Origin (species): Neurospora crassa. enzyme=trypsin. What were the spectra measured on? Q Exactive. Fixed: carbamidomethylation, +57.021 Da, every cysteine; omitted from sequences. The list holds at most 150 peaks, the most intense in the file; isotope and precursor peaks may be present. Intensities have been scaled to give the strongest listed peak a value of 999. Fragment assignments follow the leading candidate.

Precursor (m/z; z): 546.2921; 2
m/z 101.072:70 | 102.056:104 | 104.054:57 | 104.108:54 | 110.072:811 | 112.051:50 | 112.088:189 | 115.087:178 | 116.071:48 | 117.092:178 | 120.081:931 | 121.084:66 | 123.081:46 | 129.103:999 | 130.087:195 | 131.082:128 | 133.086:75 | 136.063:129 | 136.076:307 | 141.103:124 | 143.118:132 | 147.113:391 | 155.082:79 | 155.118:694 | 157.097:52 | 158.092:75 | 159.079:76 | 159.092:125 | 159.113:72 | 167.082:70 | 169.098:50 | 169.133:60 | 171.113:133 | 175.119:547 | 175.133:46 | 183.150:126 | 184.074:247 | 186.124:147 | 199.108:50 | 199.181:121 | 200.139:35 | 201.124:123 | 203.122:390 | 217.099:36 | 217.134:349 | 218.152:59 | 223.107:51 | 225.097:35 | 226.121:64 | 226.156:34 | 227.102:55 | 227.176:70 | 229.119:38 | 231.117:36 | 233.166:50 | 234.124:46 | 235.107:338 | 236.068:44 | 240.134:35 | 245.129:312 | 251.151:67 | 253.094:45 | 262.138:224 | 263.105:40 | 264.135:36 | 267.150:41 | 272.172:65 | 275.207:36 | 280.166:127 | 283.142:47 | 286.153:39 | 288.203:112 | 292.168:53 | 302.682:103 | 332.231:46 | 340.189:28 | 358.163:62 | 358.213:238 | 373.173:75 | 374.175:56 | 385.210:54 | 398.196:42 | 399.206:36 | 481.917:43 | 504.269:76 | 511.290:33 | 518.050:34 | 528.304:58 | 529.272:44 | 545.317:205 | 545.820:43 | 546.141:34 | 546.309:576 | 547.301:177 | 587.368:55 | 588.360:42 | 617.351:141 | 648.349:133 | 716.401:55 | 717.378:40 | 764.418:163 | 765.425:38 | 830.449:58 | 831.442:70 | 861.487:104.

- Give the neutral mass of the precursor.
  That works out to 1090.570 Da: (m/z − 1.00728) × 2.

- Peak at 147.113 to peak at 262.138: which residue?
  Delta = 115.025; match: aspartate (D) (residue mass 115.027).

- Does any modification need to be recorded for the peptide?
  Negative.

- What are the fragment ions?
  147.113: y1, 262.138: y2, 504.269: y4, 617.351: y5, 764.418: y6, 231.117: b2, 830.449: b7, 129.103: y1-H2O, 130.087: y1-NH3, 373.173: y3-H2O, 203.122: a2, 358.163: int. LED, 358.213: int. PFL, 102.056: immonium E, 104.054: immonium M, 120.081: immonium F, 121.084: immonium F 13C, 765.425: y6 13C

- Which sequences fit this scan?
  * VMPFLLEDK: 99%

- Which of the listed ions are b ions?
  b2 and b7.

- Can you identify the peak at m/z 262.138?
  Ion: y2. m/z: 262.138. Corresponds to the last 2 residues (DK), charge 1+.